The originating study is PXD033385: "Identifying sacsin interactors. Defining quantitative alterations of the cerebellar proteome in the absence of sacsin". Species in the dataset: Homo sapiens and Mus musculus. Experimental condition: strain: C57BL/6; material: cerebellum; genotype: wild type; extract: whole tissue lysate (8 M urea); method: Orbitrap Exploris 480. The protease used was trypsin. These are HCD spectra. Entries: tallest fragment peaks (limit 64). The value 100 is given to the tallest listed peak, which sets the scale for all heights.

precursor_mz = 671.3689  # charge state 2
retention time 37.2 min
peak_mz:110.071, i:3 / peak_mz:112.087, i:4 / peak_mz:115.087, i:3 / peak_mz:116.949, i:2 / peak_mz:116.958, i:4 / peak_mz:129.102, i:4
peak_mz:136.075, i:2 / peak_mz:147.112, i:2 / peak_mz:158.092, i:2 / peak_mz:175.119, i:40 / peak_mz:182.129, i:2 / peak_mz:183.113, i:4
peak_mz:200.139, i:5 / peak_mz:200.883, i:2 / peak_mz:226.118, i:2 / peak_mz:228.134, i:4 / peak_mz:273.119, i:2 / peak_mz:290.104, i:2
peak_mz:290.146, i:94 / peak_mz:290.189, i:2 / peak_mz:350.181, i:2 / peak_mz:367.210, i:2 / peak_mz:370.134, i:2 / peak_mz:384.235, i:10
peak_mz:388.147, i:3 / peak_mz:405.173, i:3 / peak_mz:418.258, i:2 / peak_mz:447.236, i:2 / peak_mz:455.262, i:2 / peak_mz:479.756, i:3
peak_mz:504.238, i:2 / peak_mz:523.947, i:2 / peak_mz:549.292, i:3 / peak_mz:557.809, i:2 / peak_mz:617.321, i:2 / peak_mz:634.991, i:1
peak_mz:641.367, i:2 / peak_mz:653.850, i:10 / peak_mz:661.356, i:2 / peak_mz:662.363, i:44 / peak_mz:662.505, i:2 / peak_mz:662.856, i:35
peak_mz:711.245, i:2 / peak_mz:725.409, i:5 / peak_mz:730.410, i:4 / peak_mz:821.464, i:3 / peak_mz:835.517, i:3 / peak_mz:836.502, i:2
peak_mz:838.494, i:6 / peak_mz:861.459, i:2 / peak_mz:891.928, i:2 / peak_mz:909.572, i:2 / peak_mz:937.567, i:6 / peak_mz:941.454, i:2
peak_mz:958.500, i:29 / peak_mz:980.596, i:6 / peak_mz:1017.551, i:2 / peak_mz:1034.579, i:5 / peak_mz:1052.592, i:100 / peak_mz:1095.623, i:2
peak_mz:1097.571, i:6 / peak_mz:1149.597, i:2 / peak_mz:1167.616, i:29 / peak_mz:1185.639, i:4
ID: QVRPMLLVDDR (confidence 0.99)
Molecular formula: C57H100N18O17S
Calculated monoisotopic mass: 1340.7235 Da
Precursor mass error: -0.2 ppm
Bond coverage: 9 of 10
Neutral mass: 1340.723 Da
Residues the ladder does not order: Q1-V2
Fragment ions: 1052.592 -> b9, 290.146 -> y2, 662.363 -> parent-H2O++, 175.119 -> y1, 662.856 -> parent-NH3++, 958.500 -> y8, 1167.616 -> b10, 384.235 -> b3, 1097.571 -> y9-NH3, 838.494 -> b7, 937.567 -> b8, 1034.579 -> b9-H2O, 200.139 -> a2, 725.409 -> b6, 730.410 -> y6, 112.087 -> imm. R-NH3, 228.134 -> b2, 405.173 -> y3, 479.756 -> y8++, 388.147 -> y3-NH3, 549.292 -> y9-NH3++, 821.464 -> b7-NH3, 273.119 -> y2-NH3, 158.092 -> y1-NH3, 1149.597 -> b10-H2O, 504.238 -> y4, 367.210 -> b3-NH3, 617.321 -> y5, 909.572 -> a8, 557.809 -> y9++, 861.459 -> y7